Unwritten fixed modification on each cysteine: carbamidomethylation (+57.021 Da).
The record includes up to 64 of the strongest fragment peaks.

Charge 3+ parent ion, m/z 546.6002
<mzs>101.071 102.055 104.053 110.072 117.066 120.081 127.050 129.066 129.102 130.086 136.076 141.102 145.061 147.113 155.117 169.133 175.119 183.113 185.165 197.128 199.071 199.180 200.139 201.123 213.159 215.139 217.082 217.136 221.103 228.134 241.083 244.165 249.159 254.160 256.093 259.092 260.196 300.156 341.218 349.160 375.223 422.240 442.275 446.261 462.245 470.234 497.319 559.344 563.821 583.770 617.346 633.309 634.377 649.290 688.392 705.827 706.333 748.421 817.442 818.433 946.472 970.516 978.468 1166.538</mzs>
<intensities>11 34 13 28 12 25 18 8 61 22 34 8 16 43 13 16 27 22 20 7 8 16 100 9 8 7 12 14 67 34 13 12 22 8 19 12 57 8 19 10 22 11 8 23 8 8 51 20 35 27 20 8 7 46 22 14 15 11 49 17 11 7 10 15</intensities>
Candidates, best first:
- NLIMGMDDNHPRPK (very strong)
Chemical formula: C68H112N22O21S2
Calculated mass: 1636.7814 Da
Backbone bonds with an ion: 9 of 13
Source protein: Dynein axonemal heavy chain 3 (DNAH3, Q8TD57)
Precursor neutral mass: 1636.779 Da
Stretches of unproven order: N1-L2, G5-M6, P11-R12
Fragment matches:
  104.053 imm. M
  110.072 imm. H
  129.102 y1-H2O
  130.086 y1-NH3
  147.113 y1
  200.139 a2
  228.134 b2
  244.165 y2
  249.159 y4(2+)
  341.218 b3
  349.160 internal-NHP
  497.319 y4
  583.770 y10(2+)
  617.346 y5-NH3
  634.377 y5
  649.290 y11(2+)
  705.827 y12(2+)
  706.333 y12(2+) iso1
  748.421 y6
  978.468 y8
  1166.538 y10

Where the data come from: Taxonomy: Homo sapiens. Part of the Human Proteome Project chromosome-centric effort to find missing proteins in ejaculated human spermatozoa. Sperm proteins were fractionated and analysed by shotgun LC-MS/MS, with candidate missing proteins validated by targeted LC-SRM and antibody-based methods. Cleaved with trypsin. Fragment ions were generated by HCD.